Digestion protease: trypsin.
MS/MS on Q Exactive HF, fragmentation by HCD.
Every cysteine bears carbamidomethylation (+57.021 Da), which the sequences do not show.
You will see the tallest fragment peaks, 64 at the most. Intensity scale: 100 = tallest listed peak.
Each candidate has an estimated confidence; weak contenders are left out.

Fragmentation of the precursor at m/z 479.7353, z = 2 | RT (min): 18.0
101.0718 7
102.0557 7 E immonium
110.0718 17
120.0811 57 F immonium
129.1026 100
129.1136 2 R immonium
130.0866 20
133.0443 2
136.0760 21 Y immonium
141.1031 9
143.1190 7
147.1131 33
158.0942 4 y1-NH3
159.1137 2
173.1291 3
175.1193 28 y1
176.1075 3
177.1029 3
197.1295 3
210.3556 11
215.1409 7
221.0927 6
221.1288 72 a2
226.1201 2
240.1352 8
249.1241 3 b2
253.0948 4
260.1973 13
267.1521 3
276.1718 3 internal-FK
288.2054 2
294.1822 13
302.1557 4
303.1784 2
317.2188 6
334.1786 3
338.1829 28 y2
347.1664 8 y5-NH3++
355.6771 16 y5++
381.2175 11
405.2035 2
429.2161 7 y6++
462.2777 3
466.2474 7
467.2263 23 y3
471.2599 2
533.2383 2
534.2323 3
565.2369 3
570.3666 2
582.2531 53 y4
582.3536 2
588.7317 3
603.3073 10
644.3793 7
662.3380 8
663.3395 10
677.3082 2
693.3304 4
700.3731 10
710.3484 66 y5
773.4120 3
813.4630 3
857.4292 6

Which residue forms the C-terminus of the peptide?
Arginine, written R.

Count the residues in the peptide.
Number of residues: 7.

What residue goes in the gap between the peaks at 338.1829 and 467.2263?
They sit 129.0434 apart, and that matches glutamate (E) (residue mass 129.0426).

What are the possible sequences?
#1 TFKDEYR (99%)

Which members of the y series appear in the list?
y1, y2, y3, y4, y5 and y6.

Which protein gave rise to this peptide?
Transcriptional regulator, Purine operon repressor (purR, Q181B6), residues 267 to 273.

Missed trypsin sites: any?
1: after K3.

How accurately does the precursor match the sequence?
The error is +0.5 ppm, given a calculated m/z of 479.7351.